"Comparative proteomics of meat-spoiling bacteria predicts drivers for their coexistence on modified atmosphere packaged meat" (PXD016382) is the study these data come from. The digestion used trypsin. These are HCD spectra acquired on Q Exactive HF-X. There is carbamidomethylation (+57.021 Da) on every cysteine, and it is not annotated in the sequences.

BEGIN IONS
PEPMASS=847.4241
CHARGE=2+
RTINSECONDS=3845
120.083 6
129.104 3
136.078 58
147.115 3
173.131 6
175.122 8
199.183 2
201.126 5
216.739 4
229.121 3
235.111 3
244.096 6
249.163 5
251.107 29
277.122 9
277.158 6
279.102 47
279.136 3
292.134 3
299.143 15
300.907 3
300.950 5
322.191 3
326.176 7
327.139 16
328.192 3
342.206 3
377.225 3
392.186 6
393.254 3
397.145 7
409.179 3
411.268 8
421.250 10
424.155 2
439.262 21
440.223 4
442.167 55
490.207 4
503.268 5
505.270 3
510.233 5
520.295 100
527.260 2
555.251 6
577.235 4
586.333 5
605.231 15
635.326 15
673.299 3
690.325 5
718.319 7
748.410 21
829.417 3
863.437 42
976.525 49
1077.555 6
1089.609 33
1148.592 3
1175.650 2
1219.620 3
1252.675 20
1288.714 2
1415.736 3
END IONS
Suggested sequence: DYYYLLDLDPTFR
Match probability: 0.99
Elemental formula: C81H112N16O24
Precursor mass error: +17.8 ppm
Bonds covered: 10 of 12
From protein: ATP-dependent helicase/nuclease subunit A (addA, A0A291KE63)
Position in protein: 134-146
Marked peaks:
520.295 → y(4)
136.078 → imm. Y
442.167 → b(3)
976.525 → y(8)
279.102 → b(2)
863.437 → y(7)
1089.609 → y(9)
251.107 → a(2)
748.410 → y(6)
1252.675 → y(10)
327.139 → internal-YY
635.326 → y(5)
299.143 → internal-YY-CO
605.231 → b(4)
175.122 → y(1)
326.176 → internal-LDP
718.319 → b(5)
277.158 → internal-YL
120.083 → imm. F
503.268 → y(4)-NH3
201.126 → internal-LD-CO
690.325 → a(5)
249.163 → internal-YL-CO
440.223 → internal-YYL
490.207 → internal-YYY
577.235 → a(4)
1415.736 → y(11)
229.121 → internal-LD
505.270 → internal-YLLD
342.206 → internal-LLD
322.191 → y(2)
424.155 → b(3)-H2O